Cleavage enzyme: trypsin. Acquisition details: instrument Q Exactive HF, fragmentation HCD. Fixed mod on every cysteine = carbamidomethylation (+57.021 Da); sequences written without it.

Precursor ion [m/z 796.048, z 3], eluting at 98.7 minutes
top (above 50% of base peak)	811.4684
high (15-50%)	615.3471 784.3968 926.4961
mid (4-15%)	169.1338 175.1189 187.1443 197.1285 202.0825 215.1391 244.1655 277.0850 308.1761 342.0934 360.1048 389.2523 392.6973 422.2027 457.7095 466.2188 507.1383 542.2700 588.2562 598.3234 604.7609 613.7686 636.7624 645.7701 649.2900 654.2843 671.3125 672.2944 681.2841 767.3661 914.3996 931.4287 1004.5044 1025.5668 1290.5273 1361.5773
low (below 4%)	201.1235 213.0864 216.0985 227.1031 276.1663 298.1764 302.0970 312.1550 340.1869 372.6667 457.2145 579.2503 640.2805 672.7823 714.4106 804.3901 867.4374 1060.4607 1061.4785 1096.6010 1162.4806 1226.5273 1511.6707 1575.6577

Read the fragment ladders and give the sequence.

From precursor m/z 796.048 and charge 3+, the neutral mass comes to 2385.122 Da.

y series read C-terminus first; origin at water plus a proton (19.018):
y1 175.1189: +156.1011 = R
y2 276.1663: +101.0474 = T
y3 389.2523: +113.0860 = L/I
y5 615.3471: +226.0948 = a gap (could be E + P, in either order)
y6 714.4106: +99.0635 = V
y7 811.4684: +97.0578 = P
y8 926.4961: +115.0277 = D
y9 1025.5668: +99.0707 = V
y10 1096.6010: +71.0342 = A
Remaining mass between the last y ion and MH+: 1289.53 = an unread stretch

The b series goes from the N-terminus, and its starting value is a proton (1.007):
b(n) 542.2700: +541.2627 = an unread stretch
b(n) 671.3125: +129.0425 = E
b(n) 784.3968: +113.0843 = L/I
b(n) 931.4287: +147.0319 = M(+15.99)
b(n) 1060.4607: +129.0320 = E
b(n) 1290.5273: +230.0666 = possibly D + D
b(n) 1361.5773: +71.0500 = A
b(n) 1575.6577: +214.0804 = a gap (could be D + V, in either order)

Partial sequence: <gap 541.2627>ELM(+15.99)E<gap 230.0666>AVDPV<gap 226.0948>LTR. L = Leu or Ile.

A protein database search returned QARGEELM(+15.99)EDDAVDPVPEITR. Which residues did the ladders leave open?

QARGE accounts for the 541.2627 gap (calc. 541.261).
DD accounts for the 230.0666 gap (calc. 230.054).
PE accounts for the 226.0948 gap (calc. 226.095).
The whole peptide comes to 2385.112 Da, against 2385.122 measured.

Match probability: 99%
Matched peaks: 169.13 -> PV-CO internal; 175.12 -> y1; 187.14 -> IT-CO internal; 197.13 -> PV internal; 213.09 -> DP internal; 215.14 -> IT internal; 227.10 -> PE internal; 276.17 -> y2; 277.09 -> M(+15.99)E internal; 302.10 -> DDA internal; 308.18 -> y5++; 312.16 -> VDP internal; 340.19 -> PEI internal; 342.09 -> EDD-H2O internal; 360.10 -> EDD internal; 389.25 -> y3; 392.70 -> b7++; 457.21 -> b8-H2O++; 457.71 -> b8-NH3++; 466.22 -> b8++; 507.14 -> M(+15.99)EDD internal; 542.27 -> b5; 579.25 -> b10-H2O++; 588.26 -> b10++; 598.32 -> y5-NH3; 615.35 -> y5; 636.76 -> b11-H2O++; 645.77 -> b11++; 654.28 -> b6-NH3; 671.31 -> b6; 672.78 -> b12-NH3++; 681.28 -> b12++; 714.41 -> y6; 767.37 -> b7-NH3; 784.40 -> b7; 811.47 -> y7; 867.44 -> b8-CH4SO; 914.40 -> b8-NH3; 926.50 -> y8; 931.43 -> b8; 1025.57 -> y9; 1060.46 -> b9; 1096.60 -> y10; 1226.53 -> b11-CH4SO; 1290.53 -> b11; 1361.58 -> b12; 1511.67 -> b14-CH4SO; 1575.66 -> b14